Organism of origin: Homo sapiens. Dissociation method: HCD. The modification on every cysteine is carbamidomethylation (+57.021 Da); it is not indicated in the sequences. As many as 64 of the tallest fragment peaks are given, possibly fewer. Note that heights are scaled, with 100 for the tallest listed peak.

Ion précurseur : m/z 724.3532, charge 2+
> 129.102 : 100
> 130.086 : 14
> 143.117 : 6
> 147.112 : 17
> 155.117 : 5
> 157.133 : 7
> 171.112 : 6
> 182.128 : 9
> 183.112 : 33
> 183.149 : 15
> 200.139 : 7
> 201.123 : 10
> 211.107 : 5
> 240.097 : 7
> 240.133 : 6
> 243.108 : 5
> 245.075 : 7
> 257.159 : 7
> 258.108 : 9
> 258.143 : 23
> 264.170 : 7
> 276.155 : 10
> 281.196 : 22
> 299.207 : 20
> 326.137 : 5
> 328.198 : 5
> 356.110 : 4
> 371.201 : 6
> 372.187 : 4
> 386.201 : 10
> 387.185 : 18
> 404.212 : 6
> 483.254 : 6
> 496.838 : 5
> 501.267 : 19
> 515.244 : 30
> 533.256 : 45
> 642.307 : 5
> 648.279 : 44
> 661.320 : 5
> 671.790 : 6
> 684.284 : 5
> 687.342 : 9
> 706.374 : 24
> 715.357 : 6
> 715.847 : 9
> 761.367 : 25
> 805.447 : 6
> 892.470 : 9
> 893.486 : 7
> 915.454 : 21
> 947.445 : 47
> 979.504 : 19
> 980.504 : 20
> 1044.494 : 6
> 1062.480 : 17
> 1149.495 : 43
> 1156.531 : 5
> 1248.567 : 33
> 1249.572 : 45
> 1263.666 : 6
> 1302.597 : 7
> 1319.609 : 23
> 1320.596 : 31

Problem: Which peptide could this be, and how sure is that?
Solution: KAVSDWIDEQEK
Match confidence: almost certain, 99%
Competing matches: none

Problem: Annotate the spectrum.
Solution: 147.11: y1; 276.16: y2; 404.21: y3; 533.26: y4; 648.28: y5; 761.37: y6; 947.45: y7; 1062.48: y8; 1149.50: y9; 1248.57: y10; 1319.61: y11; 200.14: b2; 299.21: b3; 501.27: b5; 687.34: b6; 915.45: b8; 1044.49: b9; 129.10: y1-H2O; 130.09: y1-NH3; 258.14: y2-H2O; 386.20: y3-H2O; 387.19: y3-NH3; 515.24: y4-H2O; 182.13: b2-H2O; 183.11: b2-NH3; 281.20: b3-H2O; 483.25: b5-H2O; 715.36: p-H2O++; 715.85: p-NH3++; 143.12: int AV-CO; 171.11: int AV; 240.10: int EQ-H2O; 245.08: int DE; 258.11: int EQ; 1249.57: y10 isotope